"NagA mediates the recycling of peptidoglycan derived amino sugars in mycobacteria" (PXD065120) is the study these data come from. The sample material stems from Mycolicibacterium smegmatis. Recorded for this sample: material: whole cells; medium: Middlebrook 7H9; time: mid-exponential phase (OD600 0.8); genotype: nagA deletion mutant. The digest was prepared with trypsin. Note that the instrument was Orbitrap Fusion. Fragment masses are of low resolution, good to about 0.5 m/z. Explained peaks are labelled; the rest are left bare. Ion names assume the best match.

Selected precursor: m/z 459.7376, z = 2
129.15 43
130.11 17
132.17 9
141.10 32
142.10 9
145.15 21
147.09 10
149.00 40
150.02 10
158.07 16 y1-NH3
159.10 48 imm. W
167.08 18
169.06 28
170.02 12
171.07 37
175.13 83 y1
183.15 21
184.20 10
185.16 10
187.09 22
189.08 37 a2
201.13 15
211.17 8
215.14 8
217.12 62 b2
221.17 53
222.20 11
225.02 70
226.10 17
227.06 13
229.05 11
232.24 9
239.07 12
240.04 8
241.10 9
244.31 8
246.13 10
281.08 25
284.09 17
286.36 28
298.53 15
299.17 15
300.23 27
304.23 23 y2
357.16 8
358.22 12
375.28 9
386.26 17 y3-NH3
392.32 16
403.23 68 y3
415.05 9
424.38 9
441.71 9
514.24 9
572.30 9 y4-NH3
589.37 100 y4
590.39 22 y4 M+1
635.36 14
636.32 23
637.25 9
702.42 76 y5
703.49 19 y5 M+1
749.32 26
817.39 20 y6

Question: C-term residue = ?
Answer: Arginine, symbol R.

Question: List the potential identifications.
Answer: TDLWVER (firm)

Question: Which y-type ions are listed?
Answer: y1, y2, y3, y4, y5 and y6.

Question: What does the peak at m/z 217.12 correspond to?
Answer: The ion observed at m/z 217.12 is b2. It represents the first 2 residues (TD), charge 1+.

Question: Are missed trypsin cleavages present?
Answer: Missed cleavages: none.

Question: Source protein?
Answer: OsmC-like protein (MSMEG_2421, A0QV23), residues 2 to 8.